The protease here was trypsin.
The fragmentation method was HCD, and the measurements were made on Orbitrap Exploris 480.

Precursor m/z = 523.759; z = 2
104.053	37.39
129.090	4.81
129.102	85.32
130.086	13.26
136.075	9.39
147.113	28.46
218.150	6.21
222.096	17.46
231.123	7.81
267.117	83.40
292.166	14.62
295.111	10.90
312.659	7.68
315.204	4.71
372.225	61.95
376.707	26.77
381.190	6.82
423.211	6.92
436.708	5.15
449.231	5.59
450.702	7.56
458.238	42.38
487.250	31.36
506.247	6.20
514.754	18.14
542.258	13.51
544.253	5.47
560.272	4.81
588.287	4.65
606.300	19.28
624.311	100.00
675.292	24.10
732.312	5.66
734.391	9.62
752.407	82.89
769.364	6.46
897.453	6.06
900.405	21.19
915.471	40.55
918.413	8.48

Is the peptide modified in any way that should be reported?
No modification to report.

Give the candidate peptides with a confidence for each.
{"MYKHDGPAK": 0.99}

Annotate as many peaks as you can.
y1 = 147.11, y2 = 218.15, y3 = 315.20, y4 = 372.23, y5 = 487.25, y6 = 624.31, y6(2+) = 312.66, y7 = 752.41, y7(2+) = 376.71, y8 = 915.47, y8(2+) = 458.24, b2 = 295.11, b3 = 423.21, b5 = 675.29, b6 = 732.31, b8 = 900.41, b8(2+) = 450.70, y1-H2O = 129.10, y1-NH3 = 130.09, y6-H2O = 606.30, y7-H2O = 734.39, y8-H2O = 897.45, y8-H2O(2+) = 449.23, b4-H2O = 542.26, a2 = 267.12, precursor-H2O(2+) = 514.75, internal YK = 292.17, internal KHD = 381.19, internal YKHD = 544.25, imm(M) = 104.05, imm(Y) = 136.08

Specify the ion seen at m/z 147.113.
The signal at m/z 147.113 corresponds to y1, namely the last residue (K), charge 1+.

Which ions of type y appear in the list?
y1, y2, y3, y4, y5, y6, y7 and y8.